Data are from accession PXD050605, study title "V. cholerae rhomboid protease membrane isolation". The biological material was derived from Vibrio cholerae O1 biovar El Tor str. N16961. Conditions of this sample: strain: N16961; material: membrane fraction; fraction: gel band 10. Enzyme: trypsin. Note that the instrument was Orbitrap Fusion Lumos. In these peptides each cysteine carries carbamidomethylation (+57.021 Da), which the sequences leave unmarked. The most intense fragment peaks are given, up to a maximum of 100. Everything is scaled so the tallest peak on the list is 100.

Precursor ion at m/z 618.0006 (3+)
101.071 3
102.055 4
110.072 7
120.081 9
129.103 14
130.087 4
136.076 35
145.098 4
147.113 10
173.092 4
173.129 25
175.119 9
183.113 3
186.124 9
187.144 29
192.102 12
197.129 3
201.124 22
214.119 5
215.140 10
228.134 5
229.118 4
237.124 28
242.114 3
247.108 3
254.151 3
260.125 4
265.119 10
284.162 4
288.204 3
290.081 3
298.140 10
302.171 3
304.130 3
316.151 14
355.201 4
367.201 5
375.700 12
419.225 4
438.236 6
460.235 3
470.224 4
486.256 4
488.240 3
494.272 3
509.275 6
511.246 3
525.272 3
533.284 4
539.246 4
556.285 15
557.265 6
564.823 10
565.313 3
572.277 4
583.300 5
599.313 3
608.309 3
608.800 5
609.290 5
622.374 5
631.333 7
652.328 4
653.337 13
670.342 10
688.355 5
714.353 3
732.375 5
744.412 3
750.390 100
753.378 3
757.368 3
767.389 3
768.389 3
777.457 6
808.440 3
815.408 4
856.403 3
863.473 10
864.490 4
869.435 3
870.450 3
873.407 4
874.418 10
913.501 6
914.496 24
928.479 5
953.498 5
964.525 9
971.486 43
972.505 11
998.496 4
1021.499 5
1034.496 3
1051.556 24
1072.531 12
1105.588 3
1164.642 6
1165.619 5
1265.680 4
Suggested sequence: ISDLSATISTLPPHQGSK 99%
PTMs: none
Bond coverage: 12 of 17
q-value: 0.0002
From protein: Peptidase M48 domain-containing protein (VC_A0581, Q9KM08)
Location: 241-258
Stretches of unproven order: I1-S2, L4-A6, Q15-S17
Labelled peaks: 147.113 [y1]; 419.225 [y4]; 556.285 [y5]; 653.337 [y6]; 750.390 [y7]; 375.700 [y7^2]; 863.473 [y8]; 964.525 [y9]; 1051.556 [y10]; 1164.642 [y11]; 1265.680 [y12]; 201.124 [b2]; 316.151 [b3]; 688.355 [b7]; 129.103 [y1-H2O]; 130.087 [y1-NH3]; 732.375 [y7-H2O]; 183.113 [b2-H2O]; 298.140 [b3-H2O]; 670.342 [b7-H2O]; 870.450 [b9-H2O]; 173.129 [a2]; 145.098 [int AT-CO]; 173.092 [int AT]; 187.144 [int TI-CO]; 197.129 [int TI-H2O]; 215.140 [int TI]; 229.118 [int DL]; 242.114 [int SAT-H2O]; 260.125 [int SAT]; 284.162 [int TIS-H2O]; 302.171 [int TIS]; 101.071 [immonium Q]; 110.072 [immonium H]